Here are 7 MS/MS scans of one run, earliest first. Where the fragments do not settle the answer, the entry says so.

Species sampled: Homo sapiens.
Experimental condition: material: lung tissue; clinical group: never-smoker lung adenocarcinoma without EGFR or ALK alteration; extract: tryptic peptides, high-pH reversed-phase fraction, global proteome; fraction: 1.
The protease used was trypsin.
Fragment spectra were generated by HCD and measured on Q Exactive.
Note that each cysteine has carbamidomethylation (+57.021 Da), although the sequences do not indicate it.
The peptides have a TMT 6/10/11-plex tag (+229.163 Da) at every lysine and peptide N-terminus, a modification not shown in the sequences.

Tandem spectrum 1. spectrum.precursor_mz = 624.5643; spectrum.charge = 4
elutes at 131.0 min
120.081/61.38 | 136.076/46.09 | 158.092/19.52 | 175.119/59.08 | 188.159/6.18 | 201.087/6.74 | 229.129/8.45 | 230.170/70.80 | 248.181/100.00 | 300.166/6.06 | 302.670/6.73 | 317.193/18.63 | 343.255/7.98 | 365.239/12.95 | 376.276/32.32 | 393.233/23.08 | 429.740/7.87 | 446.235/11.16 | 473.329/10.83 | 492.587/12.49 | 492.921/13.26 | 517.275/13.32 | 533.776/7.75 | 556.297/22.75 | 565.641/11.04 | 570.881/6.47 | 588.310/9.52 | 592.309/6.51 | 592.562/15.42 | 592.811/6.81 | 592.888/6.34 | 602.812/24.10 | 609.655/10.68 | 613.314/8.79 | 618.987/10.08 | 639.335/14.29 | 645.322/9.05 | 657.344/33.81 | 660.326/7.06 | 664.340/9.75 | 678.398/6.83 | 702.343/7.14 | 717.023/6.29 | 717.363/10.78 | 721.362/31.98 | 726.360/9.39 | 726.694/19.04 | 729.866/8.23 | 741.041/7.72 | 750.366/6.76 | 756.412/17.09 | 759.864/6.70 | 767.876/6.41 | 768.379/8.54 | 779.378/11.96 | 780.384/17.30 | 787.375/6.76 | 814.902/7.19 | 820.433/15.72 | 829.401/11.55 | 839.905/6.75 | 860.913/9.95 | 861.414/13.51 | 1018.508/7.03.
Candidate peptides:
- YYTVFDRDNNRVGFAEAAR as its M+2 isotope 75%
- YYTVFDRDNN[Deamidated]RVGFAEAAR as its M+1 isotope 15%
A deamidated peptide is hard to tell from a heavier isotope of the unmodified one.
Labelled peaks (top candidate): 120.081 (F immonium), 136.076 (Y immonium), 158.092 (y1-NH3), 175.119 (y1), 201.087 (internal AE), 229.129 (y2-NH3), 230.170 (cleaved tag), 300.166 (y3-NH3), 317.193 (y3), 365.239 (a1), 393.233 (b1), 446.235 (y4), 492.587 (y13^3), 492.921 (y13^3 13C), 517.275 (y5), 556.297 (b2), 602.812 (y11^2), 639.335 (b3-H2O), 645.322 (b8^2), 657.344 (b3), 660.326 (y12^2), 664.340 (y6), 702.343 (b9^2), 721.362 (y7), 726.360 (b16^3), 726.694 (b16^3 13C), 729.866 (y13-NH3^2), 750.366 (b10-H2O^2), 756.412 (b4), 787.375 (y14-NH3^2), 820.433 (y8), 860.913 (y15-NH3^2), 861.414 (y15-NH3^2 13C), 1018.508 (b6)

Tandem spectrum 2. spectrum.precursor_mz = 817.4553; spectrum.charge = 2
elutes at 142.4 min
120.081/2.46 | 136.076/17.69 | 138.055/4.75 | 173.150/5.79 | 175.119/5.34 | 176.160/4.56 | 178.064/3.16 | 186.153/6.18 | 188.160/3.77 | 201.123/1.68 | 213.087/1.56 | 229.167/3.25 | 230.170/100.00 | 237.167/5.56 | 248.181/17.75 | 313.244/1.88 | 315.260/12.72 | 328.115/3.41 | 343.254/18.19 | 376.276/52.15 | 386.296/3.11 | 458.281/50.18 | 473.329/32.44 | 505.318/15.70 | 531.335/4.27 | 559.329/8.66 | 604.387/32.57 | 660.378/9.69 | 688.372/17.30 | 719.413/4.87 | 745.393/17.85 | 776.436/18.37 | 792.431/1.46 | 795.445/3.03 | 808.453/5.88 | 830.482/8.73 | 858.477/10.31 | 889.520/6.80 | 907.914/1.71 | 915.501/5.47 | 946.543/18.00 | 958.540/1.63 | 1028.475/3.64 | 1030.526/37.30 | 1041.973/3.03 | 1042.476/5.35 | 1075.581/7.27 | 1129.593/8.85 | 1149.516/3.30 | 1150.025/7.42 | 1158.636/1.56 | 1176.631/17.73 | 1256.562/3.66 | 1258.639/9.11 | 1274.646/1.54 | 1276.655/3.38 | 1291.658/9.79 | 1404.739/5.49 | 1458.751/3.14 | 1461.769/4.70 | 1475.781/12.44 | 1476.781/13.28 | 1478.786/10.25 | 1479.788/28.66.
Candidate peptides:
- LDTEGLGDVEK 99%
PTMs: only the fixed ones
Matched intensity: 68%
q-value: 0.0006
Labelled peaks: 230.170 (cleaved tag), 315.260 (a1), 343.254 (b1), 376.276 (y1), 458.281 (b2), 505.318 (y2), 531.335 (a3), 559.329 (b3), 604.387 (y3), 660.378 (a4), 688.372 (b4), 719.413 (y4), 745.393 (b5), 776.436 (y5), 808.453 (precursor-H2O^2), 830.482 (a6), 858.477 (b6), 889.520 (y6), 915.501 (b7), 946.543 (y7), 1030.526 (b8), 1075.581 (y8), 1129.593 (b9), 1176.631 (y9), 1258.639 (b10), 1291.658 (y10)

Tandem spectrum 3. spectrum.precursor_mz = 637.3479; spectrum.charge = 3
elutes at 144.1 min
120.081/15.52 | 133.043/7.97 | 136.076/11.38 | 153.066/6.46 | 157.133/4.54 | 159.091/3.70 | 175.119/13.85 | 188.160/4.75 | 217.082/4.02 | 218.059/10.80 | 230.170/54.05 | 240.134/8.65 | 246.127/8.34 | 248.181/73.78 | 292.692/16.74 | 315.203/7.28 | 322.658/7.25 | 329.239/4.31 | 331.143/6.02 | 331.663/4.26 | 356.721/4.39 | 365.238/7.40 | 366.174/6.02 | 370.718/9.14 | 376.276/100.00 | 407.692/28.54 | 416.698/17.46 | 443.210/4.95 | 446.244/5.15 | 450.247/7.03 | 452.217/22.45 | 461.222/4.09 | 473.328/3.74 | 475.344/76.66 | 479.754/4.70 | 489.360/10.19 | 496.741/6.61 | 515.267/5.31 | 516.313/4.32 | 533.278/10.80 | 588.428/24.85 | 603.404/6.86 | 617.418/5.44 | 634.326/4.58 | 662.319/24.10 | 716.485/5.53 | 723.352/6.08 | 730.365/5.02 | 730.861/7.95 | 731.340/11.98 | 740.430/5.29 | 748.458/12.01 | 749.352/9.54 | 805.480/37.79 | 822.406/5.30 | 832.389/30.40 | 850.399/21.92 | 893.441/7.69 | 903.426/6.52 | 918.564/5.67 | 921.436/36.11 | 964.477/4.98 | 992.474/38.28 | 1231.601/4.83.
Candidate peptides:
- ST[Formyl]SESTAALGCLVK 45%
- S[Formyl]TSESTAALGCLVK 40%
Positional isomers that this scan does not fully resolve.
Labelled peaks (top candidate): 133.043 (C(cam) immonium), 217.082 (internal T[Formyl]S), 218.059 (internal GC), 230.170 (cleaved tag), 331.143 (internal LGC), 376.276 (y1), 446.244 (b2), 475.344 (y2), 515.267 (b3-H2O), 533.278 (b3), 588.428 (y3), 634.326 (a4), 662.319 (b4), 731.340 (b5-H2O), 748.458 (y4), 749.352 (b5), 805.480 (y5), 822.406 (a6), 832.389 (b6-H2O), 850.399 (b6), 893.441 (a7), 903.426 (b7-H2O), 918.564 (y6), 921.436 (b7), 964.477 (a8), 992.474 (b8)

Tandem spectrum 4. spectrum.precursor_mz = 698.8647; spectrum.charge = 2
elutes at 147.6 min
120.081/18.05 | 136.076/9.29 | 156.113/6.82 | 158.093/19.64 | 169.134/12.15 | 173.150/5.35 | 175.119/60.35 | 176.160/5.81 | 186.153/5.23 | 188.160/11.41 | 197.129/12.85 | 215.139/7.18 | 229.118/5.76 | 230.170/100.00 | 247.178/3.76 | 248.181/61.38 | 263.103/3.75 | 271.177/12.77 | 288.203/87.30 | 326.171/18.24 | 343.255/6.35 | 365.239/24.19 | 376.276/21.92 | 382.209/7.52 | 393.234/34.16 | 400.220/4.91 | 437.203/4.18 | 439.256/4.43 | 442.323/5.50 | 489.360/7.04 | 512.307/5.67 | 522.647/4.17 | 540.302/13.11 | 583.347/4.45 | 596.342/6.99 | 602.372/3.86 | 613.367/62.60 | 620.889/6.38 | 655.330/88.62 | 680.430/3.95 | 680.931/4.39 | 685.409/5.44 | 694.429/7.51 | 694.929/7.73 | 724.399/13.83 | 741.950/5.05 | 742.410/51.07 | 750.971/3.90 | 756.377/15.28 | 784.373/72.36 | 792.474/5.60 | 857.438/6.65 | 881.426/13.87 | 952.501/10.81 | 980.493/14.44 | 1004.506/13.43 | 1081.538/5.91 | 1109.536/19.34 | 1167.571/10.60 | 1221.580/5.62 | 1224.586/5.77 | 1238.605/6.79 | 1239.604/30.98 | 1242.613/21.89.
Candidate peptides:
- YFDEPVELR 90%
PTMs: only the fixed ones
Matched intensity: 73%
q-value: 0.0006
Labelled peaks: 120.081 (F immonium), 136.076 (Y immonium), 158.093 (y1-NH3), 169.134 (internal PV-CO), 175.119 (y1), 197.129 (internal PV), 229.118 (internal VE), 230.170 (cleaved tag), 263.103 (internal FD), 271.177 (y2-NH3), 288.203 (y2), 326.171 (internal EPV), 365.239 (a1), 393.234 (b1), 400.220 (y3-NH3), 439.256 (internal PVEL), 512.307 (a2), 540.302 (b2), 596.342 (y5-NH3), 613.367 (y5), 655.330 (b3), 724.399 (y6-H2O), 742.410 (y6), 756.377 (a4), 784.373 (b4), 857.438 (y7), 881.426 (b5), 952.501 (a6), 980.493 (b6), 1004.506 (y8), 1081.538 (a7), 1109.536 (b7)

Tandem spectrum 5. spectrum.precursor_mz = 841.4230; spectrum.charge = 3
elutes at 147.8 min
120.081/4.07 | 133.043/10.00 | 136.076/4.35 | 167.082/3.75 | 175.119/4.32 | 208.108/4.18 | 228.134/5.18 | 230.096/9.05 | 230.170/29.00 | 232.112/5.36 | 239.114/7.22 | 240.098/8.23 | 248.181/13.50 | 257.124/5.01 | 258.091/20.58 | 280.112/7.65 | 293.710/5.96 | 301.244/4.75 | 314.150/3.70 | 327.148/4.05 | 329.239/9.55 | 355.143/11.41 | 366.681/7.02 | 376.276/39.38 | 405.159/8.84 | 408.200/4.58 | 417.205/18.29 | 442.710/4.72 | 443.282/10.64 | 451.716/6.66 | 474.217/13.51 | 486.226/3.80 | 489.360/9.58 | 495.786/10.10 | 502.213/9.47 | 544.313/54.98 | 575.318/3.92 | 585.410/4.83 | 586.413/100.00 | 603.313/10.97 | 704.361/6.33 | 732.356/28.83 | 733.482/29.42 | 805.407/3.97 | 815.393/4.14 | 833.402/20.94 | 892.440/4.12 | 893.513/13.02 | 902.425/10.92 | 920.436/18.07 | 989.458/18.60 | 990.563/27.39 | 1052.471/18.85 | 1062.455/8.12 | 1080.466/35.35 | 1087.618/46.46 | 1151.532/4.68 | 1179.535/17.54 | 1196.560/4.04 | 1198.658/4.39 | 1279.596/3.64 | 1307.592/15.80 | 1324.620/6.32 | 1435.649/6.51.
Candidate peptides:
- VNCETSCVQQPPCFPLK 99%
PTMs: only the fixed ones
Matched intensity: 82%
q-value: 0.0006
Labelled peaks: 120.081 (F immonium), 133.043 (C(cam) immonium), 228.134 (internal VQ), 230.096 (internal PC-CO), 230.170 (cleaved tag), 257.124 (internal QQ), 258.091 (internal PC), 293.710 (y3^2), 301.244 (a1), 329.239 (b1), 355.143 (internal PPC), 376.276 (y1), 405.159 (internal PCF), 443.282 (b2), 489.360 (y2), 495.786 (y6^2), 502.213 (internal PPCF), 544.313 (y7^2), 575.318 (a3), 586.413 (y3), 603.313 (b3), 704.361 (a4), 732.356 (b4), 733.482 (y4), 805.407 (a5), 815.393 (b5-H2O), 833.402 (b5), 892.440 (a6), 893.513 (y5), 902.425 (b6-H2O), 920.436 (b6), 990.563 (y6), 1052.471 (a7), 1062.455 (b7-H2O), 1080.466 (b7), 1087.618 (y7), 1151.532 (a8), 1179.535 (b8), 1198.658 (y8-NH3), 1279.596 (a9), 1307.592 (b9), 1435.649 (b10)

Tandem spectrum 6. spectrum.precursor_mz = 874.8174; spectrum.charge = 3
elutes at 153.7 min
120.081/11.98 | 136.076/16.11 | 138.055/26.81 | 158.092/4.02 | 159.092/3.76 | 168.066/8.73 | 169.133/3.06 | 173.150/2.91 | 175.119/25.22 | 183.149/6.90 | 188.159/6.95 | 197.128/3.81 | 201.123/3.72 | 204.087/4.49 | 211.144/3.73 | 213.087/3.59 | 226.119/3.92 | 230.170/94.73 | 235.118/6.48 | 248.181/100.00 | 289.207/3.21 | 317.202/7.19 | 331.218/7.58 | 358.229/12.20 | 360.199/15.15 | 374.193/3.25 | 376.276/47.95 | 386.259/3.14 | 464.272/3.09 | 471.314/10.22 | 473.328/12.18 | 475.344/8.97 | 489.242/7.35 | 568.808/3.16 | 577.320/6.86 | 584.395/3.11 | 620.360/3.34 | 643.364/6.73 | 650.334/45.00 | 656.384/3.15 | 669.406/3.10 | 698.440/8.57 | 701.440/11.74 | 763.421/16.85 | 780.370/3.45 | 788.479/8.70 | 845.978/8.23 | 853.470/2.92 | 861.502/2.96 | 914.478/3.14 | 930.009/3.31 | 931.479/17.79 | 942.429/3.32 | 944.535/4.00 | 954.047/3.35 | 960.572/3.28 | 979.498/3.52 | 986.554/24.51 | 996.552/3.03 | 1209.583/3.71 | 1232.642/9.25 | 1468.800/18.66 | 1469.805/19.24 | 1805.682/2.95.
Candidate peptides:
- SFADLPHRPLLVDLTVEEGQR as its M+1 isotope 99%
PTMs: only the fixed ones
Matched intensity: 46%
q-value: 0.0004
Labelled peaks: 120.081 (F immonium), 158.092 (y1-NH3), 175.119 (y1), 230.170 (cleaved tag), 289.207 (a1), 317.202 (b1), 360.199 (y3), 464.272 (b2), 489.242 (y4), 568.808 (b8-NH3^2), 577.320 (b8^2), 650.334 (b4), 763.421 (b5), 845.978 (b13^2), 930.009 (y16^2), 931.479 (y8), 944.535 (b15-NH3^2), 986.554 (y17^2), 1468.800 (y13), 1469.805 (y13 13C)

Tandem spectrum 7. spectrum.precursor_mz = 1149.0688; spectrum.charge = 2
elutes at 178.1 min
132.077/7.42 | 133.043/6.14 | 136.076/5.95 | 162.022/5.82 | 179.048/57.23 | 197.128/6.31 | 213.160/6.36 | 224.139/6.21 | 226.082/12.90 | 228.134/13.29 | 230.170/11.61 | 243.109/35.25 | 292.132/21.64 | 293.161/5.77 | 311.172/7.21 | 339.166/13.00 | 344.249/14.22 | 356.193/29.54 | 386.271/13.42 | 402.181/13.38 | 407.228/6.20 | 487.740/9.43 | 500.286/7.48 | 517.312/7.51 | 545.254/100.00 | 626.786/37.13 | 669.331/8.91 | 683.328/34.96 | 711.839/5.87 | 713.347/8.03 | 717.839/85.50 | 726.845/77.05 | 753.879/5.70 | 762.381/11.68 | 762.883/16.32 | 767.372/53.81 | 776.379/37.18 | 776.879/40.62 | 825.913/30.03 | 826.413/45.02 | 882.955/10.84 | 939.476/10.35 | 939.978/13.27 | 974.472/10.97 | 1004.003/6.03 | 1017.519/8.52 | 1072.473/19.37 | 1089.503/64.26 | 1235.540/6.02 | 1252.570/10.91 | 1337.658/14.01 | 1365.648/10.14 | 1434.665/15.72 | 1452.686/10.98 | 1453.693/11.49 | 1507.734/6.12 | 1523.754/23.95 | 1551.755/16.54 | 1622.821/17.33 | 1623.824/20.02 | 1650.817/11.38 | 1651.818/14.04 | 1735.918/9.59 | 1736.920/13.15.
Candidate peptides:
- RMPCAEDYLSVVLNQLC 95%
- RMPCEADYLSVVLNQLC 5%
The peaks leave doubt about the order of one residue pair.
PTMs: only the fixed ones
Matched intensity: 76%
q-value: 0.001
Labelled peaks (top candidate): 133.043 (C(cam) immonium), 136.076 (Y immonium), 179.048 (y1), 213.160 (internal VL), 228.134 (internal LN), 230.170 (cleaved tag), 243.109 (internal NQ), 292.132 (y2), 356.193 (internal LNQ), 386.271 (b1), 402.181 (y3-H2O), 500.286 (b2-NH3), 517.312 (b2), 626.786 (b8^2), 683.328 (b9^2), 717.839 (b10-H2O^2), 726.845 (b10^2), 767.372 (b11-H2O^2), 776.379 (b11^2), 776.879 (b11^2 13C), 825.913 (b12^2), 826.413 (b12^2 13C), 939.476 (b14^2), 939.978 (b14^2 13C), 974.472 (b6), 1072.473 (b7-NH3), 1089.503 (b7), 1235.540 (b8-NH3), 1252.570 (b8), 1337.658 (a9), 1365.648 (b9), 1434.665 (b10-H2O), 1452.686 (b10), 1453.693 (b10 13C), 1523.754 (y13), 1551.755 (b11), 1622.821 (a12), 1623.824 (a12 13C), 1650.817 (b12), 1651.818 (b12 13C)